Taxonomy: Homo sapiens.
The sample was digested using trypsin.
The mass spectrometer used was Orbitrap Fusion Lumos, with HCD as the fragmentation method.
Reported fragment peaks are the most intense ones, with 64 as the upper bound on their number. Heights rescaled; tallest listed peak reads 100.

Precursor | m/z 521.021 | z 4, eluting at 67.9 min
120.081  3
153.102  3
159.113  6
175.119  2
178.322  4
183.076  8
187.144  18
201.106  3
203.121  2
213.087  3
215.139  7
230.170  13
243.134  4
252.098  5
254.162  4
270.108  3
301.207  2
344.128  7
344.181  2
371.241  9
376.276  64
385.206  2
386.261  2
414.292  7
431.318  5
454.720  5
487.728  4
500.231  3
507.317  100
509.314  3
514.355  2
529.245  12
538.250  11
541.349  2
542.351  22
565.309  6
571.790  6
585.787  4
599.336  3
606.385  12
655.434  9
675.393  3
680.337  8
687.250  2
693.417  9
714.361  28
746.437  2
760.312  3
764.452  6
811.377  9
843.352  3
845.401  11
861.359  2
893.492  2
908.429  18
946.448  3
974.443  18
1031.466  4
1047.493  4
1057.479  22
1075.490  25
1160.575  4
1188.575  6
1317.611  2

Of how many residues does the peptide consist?
16 residues long.

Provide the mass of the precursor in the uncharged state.
Applying (m/z − 1.00728) × 4 yields 2080.055 Da.

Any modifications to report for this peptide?
Yes. What should be reported: a TMT 6/10/11-plex tag on K16.

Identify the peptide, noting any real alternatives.
1. TIRPMDMETIEASVMK(tmt) (confidence 0.99)

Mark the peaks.
187.14 (a2), 215.14 (b2), 230.17 (tag ion), 243.13 (int. IE), 254.16 (y2^2+), 344.13 (int. PMD), 344.18 (int. ETI), 371.24 (b3), 376.28 (y1), 487.73 (b8^2+), 500.23 (int. RPMD), 507.32 (y2), 529.25 (b9-H2O^2+), 538.25 (b9^2+), 585.79 (b10-H2O^2+), 599.34 (b5), 606.39 (y3), 693.42 (y4), 714.36 (b6), 746.44 (y5-H2O), 764.45 (y5), 845.40 (b7), 893.49 (y6), 946.45 (a8), 974.44 (b8), 1047.49 (a9), 1057.48 (b9-H2O), 1075.49 (b9), 1160.58 (a10), 1188.58 (b10), 1317.61 (b11)

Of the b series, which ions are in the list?
b2, b3, b5, b6, b7, b8, b9, b10 and b11.

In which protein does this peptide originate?
Pyruvate dehydrogenase E1 component subunit beta, mitochondrial (PDHB, P11177), residues 270 to 285.

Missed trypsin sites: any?
Missed sites: 0.